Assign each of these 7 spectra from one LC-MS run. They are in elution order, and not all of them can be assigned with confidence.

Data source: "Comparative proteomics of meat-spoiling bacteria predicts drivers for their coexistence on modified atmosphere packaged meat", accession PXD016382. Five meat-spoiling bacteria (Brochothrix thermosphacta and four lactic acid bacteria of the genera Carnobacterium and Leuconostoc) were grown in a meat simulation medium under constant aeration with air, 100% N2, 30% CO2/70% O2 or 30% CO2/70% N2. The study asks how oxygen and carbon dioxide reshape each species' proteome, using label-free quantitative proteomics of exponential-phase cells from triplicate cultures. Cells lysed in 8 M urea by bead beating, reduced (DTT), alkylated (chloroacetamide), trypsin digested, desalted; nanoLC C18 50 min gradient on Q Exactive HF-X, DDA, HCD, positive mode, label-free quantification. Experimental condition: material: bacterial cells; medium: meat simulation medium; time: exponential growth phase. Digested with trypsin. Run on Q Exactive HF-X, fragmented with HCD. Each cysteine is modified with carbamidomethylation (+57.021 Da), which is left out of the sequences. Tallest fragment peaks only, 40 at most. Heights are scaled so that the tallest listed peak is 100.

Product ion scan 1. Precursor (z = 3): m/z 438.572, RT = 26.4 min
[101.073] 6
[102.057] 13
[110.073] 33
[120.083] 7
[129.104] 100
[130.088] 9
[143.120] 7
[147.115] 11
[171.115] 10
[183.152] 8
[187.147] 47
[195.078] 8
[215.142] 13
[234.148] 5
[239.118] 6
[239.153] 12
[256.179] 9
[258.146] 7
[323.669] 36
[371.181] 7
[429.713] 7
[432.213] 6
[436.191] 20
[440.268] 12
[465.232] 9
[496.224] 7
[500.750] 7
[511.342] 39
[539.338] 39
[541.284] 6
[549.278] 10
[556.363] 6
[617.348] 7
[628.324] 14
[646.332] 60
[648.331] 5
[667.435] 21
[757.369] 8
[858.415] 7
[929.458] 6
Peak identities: 102.057 = E immonium, 110.073 = H immonium, 187.147 = a2, 215.142 = b2, 429.713 = y8++, 465.232 = y9++, 500.750 = y10++, 628.324 = y6, 757.369 = y7, 858.415 = y8, 929.458 = y9
ID: TIVAATESGHTAR
ID confidence: very high, 98%

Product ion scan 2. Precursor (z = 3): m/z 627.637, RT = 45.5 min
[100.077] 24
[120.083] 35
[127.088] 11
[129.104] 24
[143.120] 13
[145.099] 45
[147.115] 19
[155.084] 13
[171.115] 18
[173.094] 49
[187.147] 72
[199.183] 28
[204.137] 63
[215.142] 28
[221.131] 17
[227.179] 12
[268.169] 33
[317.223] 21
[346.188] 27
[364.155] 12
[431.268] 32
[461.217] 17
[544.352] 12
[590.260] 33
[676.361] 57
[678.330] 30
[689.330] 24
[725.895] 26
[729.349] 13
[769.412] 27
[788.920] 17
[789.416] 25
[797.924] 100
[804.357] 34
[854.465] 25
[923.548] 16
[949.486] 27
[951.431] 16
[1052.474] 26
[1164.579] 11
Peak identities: 120.083 = F immonium, 187.147 = a2, 215.142 = b2, 346.188 = y3, 364.155 = internal TFD, 461.217 = y4, 590.260 = y5, 689.330 = y6, 729.349 = b7, 804.357 = y7, 951.431 = y8, 1052.474 = y9
ID: TLEEGQAVTFDVEDGNR isolated at M+1
ID confidence: very high, 99%
From protein: Cold-shock protein (RAK27_16310, A0AAW9K9G6)

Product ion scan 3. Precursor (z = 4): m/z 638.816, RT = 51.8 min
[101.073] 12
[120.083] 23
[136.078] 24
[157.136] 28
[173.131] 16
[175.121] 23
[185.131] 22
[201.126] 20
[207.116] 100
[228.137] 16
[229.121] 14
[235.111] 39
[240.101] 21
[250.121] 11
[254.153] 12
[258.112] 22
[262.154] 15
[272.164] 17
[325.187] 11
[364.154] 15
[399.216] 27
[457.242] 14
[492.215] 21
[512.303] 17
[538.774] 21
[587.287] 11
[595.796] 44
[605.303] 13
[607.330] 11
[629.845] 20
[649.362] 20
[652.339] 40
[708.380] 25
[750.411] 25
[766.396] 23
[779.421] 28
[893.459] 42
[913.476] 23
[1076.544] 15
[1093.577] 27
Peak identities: 101.073 = Q immonium, 120.083 = F immonium, 136.078 = Y immonium, 175.121 = y1, 201.126 = internal ID-CO, 207.116 = a2, 228.137 = internal LN, 229.121 = internal ID, 235.111 = b2, 240.101 = internal EQ-H2O, 258.112 = internal EQ, 262.154 = y2, 325.187 = y5++, 364.154 = b3, 399.216 = y3, 457.242 = y7++, 492.215 = b4, 512.303 = y4, 538.774 = y8++, 587.287 = b5-H2O, 595.796 = y9++, 605.303 = b5, 649.362 = y5, 652.339 = y10++, 750.411 = y6, 766.396 = y12++, 913.476 = y7, 1076.544 = y8
ID: SFEQIDGNQDLLNYYTHLHSR isolated at M+2
ID confidence: high, 95%
From protein: Deoxynucleoside kinase (RAK27_08135, A0AAW9JTM2)

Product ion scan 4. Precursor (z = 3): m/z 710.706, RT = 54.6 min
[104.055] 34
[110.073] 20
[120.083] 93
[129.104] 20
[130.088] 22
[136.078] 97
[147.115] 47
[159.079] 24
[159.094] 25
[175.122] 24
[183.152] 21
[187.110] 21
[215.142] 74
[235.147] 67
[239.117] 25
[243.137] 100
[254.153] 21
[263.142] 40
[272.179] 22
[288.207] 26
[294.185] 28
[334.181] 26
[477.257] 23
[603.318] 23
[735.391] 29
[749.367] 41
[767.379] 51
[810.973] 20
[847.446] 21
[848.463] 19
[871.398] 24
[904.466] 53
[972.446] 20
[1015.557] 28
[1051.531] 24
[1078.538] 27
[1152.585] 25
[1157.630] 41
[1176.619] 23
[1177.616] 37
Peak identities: 110.073 = H immonium, 120.083 = F immonium, 129.104 = y1-H2O, 130.088 = y1-NH3, 147.115 = y1, 159.094 = W immonium, 239.117 = b2, 477.257 = y4, 749.367 = b7-H2O, 767.379 = b7, 847.446 = y7, 904.466 = y8, 1051.531 = y9, 1152.585 = y10
ID: THLQDATPLTFGQEISGWK isolated at M+1
ID confidence: high, 90%
From protein: Fumarate hydratase class II (fumC, A0AAW9KD45)

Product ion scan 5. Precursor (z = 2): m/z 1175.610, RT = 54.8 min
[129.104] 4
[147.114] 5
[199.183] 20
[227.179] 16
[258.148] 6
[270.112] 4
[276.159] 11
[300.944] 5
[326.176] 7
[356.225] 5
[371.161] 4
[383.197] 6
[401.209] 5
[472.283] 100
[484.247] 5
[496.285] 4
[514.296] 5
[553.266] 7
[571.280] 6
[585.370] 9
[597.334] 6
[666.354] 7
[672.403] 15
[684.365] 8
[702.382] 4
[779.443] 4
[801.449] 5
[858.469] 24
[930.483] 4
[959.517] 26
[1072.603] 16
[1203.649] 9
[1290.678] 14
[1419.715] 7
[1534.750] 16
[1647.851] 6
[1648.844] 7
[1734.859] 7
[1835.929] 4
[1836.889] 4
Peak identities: 129.104 = y1-H2O, 147.114 = y1, 199.183 = a2, 227.179 = b2, 258.148 = y2-H2O, 276.159 = y2, 326.176 = internal PVE, 356.225 = b3, 401.209 = internal IEGT, 472.283 = y4, 496.285 = b5-H2O, 514.296 = b5, 585.370 = y5, 597.334 = b6-H2O, 672.403 = y6, 684.365 = b7-H2O, 702.382 = b7, 801.449 = y7, 858.469 = y8, 930.483 = b9, 959.517 = y9, 1072.603 = y10, 1203.649 = y11, 1290.678 = y12, 1419.715 = y13, 1534.750 = y14, 1647.851 = y15, 1648.844 = y15 isotope, 1734.859 = y16, 1835.929 = y17
ID: IIEGTTSLDESMLTGESLPVEK isolated at M+1
ID confidence: very high, 99%
From protein: Copper-exporting P-type ATPase (RAK27_10975, A0AAW9K6Z7)

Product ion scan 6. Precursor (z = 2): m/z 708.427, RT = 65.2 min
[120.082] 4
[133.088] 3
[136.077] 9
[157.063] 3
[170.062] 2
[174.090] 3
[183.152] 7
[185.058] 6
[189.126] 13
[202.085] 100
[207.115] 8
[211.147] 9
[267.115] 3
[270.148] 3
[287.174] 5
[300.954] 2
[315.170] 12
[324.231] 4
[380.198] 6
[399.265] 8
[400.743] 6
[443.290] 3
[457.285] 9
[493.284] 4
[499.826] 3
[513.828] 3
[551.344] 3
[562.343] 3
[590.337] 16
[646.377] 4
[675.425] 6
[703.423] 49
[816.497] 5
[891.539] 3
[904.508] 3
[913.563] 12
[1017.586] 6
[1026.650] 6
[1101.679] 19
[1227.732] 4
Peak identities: 174.090 = a2, 183.152 = internal IP-CO, 185.058 = b2-NH3, 189.126 = y2, 202.085 = b2, 211.147 = internal IP, 267.115 = internal EH, 287.174 = a3, 315.170 = b3, 324.231 = internal IPL, 380.198 = internal LEH, 399.265 = y4, 493.284 = internal LLEH, 551.344 = y10++, 590.337 = internal PLLEH, 703.423 = internal PLLEHI, 891.539 = y8, 1017.586 = b9, 1101.679 = y10, 1227.732 = b11
ID: SNIPLLEHIPILG
ID confidence: moderate, 75%

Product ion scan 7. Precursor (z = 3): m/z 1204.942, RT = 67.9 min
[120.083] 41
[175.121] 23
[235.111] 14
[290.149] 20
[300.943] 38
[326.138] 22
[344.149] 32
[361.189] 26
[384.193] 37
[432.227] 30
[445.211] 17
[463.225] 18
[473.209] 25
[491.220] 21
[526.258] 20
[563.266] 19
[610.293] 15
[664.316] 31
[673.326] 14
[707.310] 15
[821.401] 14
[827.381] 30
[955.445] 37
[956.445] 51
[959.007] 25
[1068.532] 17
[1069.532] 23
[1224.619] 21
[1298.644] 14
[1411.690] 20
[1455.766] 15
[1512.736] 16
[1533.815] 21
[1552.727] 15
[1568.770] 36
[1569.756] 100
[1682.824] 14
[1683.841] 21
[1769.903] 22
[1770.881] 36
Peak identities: 445.211 = b4-H2O, 463.225 = b4, 959.007 = y17++, 1224.619 = y10, 1533.815 = y13
ID: YIEGISDEDIM[+15.9949]GLEIPTGQPLVYELDEDLTVK isolated at M+2
ID confidence: very low, 35%